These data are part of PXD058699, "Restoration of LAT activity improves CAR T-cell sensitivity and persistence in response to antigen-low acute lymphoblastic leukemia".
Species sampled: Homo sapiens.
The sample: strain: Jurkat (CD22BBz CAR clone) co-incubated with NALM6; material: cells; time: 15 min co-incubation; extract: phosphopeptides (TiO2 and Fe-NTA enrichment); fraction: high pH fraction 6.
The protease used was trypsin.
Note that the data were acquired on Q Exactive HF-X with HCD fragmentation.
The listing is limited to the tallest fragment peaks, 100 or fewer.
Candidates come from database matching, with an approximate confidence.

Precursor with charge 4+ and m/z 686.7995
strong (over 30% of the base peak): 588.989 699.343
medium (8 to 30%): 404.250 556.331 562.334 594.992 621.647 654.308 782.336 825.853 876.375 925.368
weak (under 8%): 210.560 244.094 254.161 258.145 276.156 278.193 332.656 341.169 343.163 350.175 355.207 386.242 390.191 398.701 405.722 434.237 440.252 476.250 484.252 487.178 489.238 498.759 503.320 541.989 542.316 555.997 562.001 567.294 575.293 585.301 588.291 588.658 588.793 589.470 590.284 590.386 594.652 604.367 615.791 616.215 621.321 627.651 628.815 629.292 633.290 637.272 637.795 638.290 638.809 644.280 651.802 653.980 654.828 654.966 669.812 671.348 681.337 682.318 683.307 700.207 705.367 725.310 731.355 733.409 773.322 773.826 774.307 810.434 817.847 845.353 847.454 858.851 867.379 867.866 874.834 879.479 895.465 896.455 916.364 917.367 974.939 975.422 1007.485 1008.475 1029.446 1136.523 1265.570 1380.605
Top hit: RPTETNPVTSNS[+79.9663]DEEC[+57.0215]NETVKEK
Confidence: 0.95
Modifications: phosphorylation on S12 and carbamidomethylation on C16
Formula: C106H175N32O49PS
Theoretical neutral mass: 2743.1644 Da
Share of listed intensity explained: 51%
Source protein: Transcriptional regulator ATRX (ATRX, P46100)
Position in protein: 666-688
Measured neutral mass: 2743.169 Da
Residues the ladder does not order: R1-P2, S10-N11, E22-K23
Annotated peaks: 244.094 -> internal NE; 254.161 -> b2; 258.145 -> y2-H2O; 276.156 -> y2; 341.169 -> b6-H2O^2; 350.175 -> b6^2; 355.207 -> b3; 386.242 -> y3-H2O; 390.191 -> b7-NH3^2; 398.701 -> b7^2; 404.250 -> y3; 484.252 -> b4; 498.759 -> b9^2; 503.320 -> y4; 567.294 -> b5-H2O; 585.301 -> b5; 604.367 -> y5; 633.290 -> y10^2; 671.348 -> a6; 681.337 -> b6-H2O; 682.318 -> b6-NH3; 699.343 -> b6; 725.310 -> y12-H3PO4^2; 733.409 -> y6; 774.307 -> y12^2; 782.336 -> y13-H3PO4^2; 825.853 -> y14-H3PO4^2; 847.454 -> y7; 874.834 -> y14^2; 876.375 -> y15-H3PO4^2; 895.465 -> b8; 916.364 -> y15-H2O^2; 925.368 -> y15^2; 1007.485 -> y8; 1136.523 -> y9; 1265.570 -> y10; 1380.605 -> y11